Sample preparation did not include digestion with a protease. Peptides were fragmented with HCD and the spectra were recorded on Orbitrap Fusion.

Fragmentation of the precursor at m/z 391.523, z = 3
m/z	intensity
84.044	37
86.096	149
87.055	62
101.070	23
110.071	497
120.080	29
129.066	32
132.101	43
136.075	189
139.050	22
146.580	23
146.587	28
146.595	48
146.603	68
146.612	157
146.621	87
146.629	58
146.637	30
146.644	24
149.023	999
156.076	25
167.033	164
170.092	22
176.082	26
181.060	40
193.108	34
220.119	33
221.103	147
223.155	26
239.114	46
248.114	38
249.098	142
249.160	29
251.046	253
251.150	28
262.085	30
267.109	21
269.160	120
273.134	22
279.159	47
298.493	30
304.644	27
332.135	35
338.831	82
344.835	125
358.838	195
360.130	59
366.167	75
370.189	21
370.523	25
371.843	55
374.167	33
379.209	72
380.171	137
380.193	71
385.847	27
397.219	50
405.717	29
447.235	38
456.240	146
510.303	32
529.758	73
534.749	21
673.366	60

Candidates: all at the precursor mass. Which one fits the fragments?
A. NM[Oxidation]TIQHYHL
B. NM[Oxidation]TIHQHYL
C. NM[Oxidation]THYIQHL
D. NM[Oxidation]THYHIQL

Answer: C (NM[Oxidation]THYIQHL).

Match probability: 0.99
Fragment assignments:
ion	m/z
H immonium	110.071
Y immonium	136.075
L/I immonium	86.096
y7^2	456.240
y2	269.160
y8^2	529.758
y3-H2O	379.209
y3-NH3	380.193
a1	87.055
y5	673.366
y3	397.219
y1	132.101
y7-H2O^2	447.235
Q-NH3 immonium	84.044
b5^2	332.135
y4	510.303
b2	262.085
y6^2	405.717
y2-H2O	251.150
precursor-NH3^3	385.847
precursor-CH4SO^3 13C	370.523
Q immonium	101.070
precursor-CH4SO^3	370.189